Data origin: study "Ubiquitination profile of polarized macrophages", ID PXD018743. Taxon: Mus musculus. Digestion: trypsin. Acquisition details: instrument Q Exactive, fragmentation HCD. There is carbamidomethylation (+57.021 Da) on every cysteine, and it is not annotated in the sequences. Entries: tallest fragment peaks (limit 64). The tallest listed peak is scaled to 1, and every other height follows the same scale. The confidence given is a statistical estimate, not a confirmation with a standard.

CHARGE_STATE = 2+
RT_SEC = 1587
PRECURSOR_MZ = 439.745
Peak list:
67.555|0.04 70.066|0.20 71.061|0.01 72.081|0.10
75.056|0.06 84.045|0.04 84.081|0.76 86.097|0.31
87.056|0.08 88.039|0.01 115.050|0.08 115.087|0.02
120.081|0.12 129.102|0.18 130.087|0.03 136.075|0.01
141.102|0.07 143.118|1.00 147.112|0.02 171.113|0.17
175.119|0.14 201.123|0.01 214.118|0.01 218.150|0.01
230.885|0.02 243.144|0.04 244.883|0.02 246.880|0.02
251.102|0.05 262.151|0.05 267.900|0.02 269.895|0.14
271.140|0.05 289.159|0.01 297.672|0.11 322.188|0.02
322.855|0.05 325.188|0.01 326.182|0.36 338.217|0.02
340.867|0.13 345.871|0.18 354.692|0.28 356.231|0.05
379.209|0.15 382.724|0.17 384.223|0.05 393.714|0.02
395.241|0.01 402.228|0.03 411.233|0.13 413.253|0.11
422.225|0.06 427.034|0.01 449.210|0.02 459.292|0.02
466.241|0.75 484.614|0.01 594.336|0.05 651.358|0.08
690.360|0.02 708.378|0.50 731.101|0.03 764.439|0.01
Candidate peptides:
1. GIK[+114.0429]SGFR	99%
Mods: a diglycine remnant of ubiquitin on K3
Calculated mass: 877.4770 Da
Matched intensity: 52%
Bonds covered: 6 of 6
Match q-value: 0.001
Neutral mass: 877.475 Da
Order not fixed by the main ion series: none
Peak assignments: 175.119: y1 | 322.188: y2 | 379.209: y3 | 466.241: y4 | 708.378: y5 | 354.692: y5²⁺ | 411.233: y6²⁺ | 171.113: b2 | 413.253: b3 | 449.210: y4-NH3 | 402.228: y6-H2O²⁺ | 395.241: b3-H2O | 143.118: a2 | 356.231: IK[+114.0429] internal | 86.097: imm. L/I | 120.081: imm. F